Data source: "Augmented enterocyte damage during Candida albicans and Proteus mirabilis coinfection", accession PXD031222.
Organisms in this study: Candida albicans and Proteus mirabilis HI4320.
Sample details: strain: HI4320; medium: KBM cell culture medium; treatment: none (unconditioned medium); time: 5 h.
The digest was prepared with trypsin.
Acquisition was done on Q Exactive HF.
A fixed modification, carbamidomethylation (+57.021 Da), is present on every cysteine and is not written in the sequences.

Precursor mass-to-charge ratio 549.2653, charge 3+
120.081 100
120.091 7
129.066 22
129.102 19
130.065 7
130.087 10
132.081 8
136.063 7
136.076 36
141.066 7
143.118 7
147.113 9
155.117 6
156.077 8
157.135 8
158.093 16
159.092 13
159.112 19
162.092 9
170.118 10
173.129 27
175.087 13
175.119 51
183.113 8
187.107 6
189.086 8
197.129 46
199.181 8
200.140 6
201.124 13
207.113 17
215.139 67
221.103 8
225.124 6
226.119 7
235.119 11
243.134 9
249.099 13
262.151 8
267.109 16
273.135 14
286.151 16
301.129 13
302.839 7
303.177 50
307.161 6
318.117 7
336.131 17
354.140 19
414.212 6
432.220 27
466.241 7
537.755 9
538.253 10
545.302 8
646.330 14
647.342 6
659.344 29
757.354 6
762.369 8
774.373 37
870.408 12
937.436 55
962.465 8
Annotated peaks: [(136.076, "imm(Y)"), (158.093, "y1-NH3+"), (173.129, "LS-CO internal"), (175.119, "y1+"), (183.113, "LS-H2O internal"), (201.124, "LS internal"), (215.139, "a2+"), (225.124, "b2-H2O+"), (243.134, "b2+"), (249.099, "EH-H2O internal"), (267.109, "EH internal"), (273.135, "HY-CO internal"), (286.151, "y2-NH3+"), (301.129, "HY internal"), (303.177, "y2+"), (336.131, "SEH-H2O internal"), (354.140, "SEH internal"), (414.212, "y3-H2O+"), (432.220, "y3+"), (537.755, "y8++"), (538.253, "y8++ M+1"), (545.302, "y4+"), (659.344, "y5+"), (757.354, "y6-NH3+"), (774.373, "y6+"), (937.436, "y7+")]
Suggested sequence: EILSEHYDNIEQR
ID confidence: firm
Molecular formula: C70H108N20O26
Monoisotopic mass: 1644.7744 Da
Error: -0.2 ppm
Share of listed intensity explained: 54%
Backbone bonds with an ion: 9 of 12
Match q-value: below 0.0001
Species: Proteus mirabilis
Residues whose order the peaks leave open: E1-I2, L3-E5